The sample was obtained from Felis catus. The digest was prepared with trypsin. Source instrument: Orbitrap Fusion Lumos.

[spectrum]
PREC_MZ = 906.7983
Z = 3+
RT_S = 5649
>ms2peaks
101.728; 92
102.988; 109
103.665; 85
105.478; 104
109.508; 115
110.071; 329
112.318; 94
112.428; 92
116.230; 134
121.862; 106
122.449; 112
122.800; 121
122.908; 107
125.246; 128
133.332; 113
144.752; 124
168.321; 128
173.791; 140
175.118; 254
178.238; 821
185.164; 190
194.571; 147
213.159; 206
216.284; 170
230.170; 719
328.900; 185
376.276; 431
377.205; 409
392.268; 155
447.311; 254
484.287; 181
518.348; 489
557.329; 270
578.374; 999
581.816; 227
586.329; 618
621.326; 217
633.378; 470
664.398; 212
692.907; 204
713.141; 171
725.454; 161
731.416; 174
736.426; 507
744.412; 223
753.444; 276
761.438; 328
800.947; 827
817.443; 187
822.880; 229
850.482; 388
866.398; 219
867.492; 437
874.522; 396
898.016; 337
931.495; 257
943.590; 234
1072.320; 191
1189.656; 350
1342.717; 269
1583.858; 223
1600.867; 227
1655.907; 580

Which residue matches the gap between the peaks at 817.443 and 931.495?
The gap equals 114.052 and corresponds to asparagine (N), which has a residue mass of 114.043.

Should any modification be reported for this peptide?
Yes, a TMT 6/10/11-plex tag on the N-terminus, oxidation on M1 and a TMT 6/10/11-plex tag on K21.

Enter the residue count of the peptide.
21 residues in total.

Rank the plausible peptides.
[TMT6plex]-M[Oxidation]PFPVNHGTSSEDSLLQDAAK[TMT6plex]
Reliability: 0.99
Competing matches: none close

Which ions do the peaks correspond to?
tag ion = 230.170, y9-H2O²⁺ = 586.329, y3 = 518.348, y4 = 633.378, b6-CH4SO = 867.492, y1 = 376.276, b1 = 377.205, y6 = 874.522, y9 = 1189.656, imm(H) = 110.071, y5 = 761.438, b5-CH4SO = 753.444, b3-CH4SO = 557.329, b6 = 931.495, y2 = 447.311, b13²⁺ = 822.880, y5-NH3 = 744.412, b14²⁺ = 866.398, b3 = 621.326, b5 = 817.443

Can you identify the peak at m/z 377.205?
m/z 377.205 is b1: the first residue (M), charge 1+.

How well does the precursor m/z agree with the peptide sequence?
The expected m/z is 906.7985, making the error -0.2 ppm.